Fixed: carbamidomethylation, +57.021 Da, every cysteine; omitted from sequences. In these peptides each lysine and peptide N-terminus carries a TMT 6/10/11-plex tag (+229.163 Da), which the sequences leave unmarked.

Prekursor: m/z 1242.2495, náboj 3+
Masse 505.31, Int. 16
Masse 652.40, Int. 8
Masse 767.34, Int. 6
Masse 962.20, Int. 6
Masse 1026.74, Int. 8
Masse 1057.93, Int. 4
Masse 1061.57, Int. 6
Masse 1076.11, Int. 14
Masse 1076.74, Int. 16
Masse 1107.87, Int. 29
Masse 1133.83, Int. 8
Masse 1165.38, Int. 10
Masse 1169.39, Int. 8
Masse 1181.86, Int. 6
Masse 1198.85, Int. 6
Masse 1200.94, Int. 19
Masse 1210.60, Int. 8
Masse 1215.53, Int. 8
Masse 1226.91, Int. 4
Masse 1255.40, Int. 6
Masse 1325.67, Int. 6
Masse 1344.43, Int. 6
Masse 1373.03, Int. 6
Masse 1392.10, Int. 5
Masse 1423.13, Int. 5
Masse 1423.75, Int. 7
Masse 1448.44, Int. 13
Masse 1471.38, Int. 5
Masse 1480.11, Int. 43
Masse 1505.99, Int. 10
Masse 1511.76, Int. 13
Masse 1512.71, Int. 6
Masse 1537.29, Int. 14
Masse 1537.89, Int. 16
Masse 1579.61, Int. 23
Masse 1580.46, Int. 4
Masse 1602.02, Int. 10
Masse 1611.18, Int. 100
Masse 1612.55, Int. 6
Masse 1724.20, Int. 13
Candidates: {"SLGQNPTEAELQDM[Oxidation]INEVDADGNGTIDFPEFL": 0.60, "none of these": 0.40}
Measured neutral mass: 3723.727 Da
Peak identities:
505.31,y4
652.40,y5
767.34,y6
1107.87,b18++
1165.38,b19++
1200.94,b20++
1344.43,b23++
1373.03,b24++
1423.13,b25++
1480.11,b26++
1537.29,b27++
1602.02,b28-H2O++
1611.18,b28++
1724.20,b30++

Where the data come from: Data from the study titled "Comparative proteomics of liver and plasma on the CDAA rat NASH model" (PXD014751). Sampled organism(s): Rattus norvegicus. Sample conditions: strain: Han Wistar (RjHan:WI); time: 12 weeks on diet; diet: CDAA and CSAA animals mixed in one TMT plex. Protease used: trypsin. Acquisition: CID on Orbitrap Fusion Lumos. MS2 resolution: low (0.5 m/z tolerance).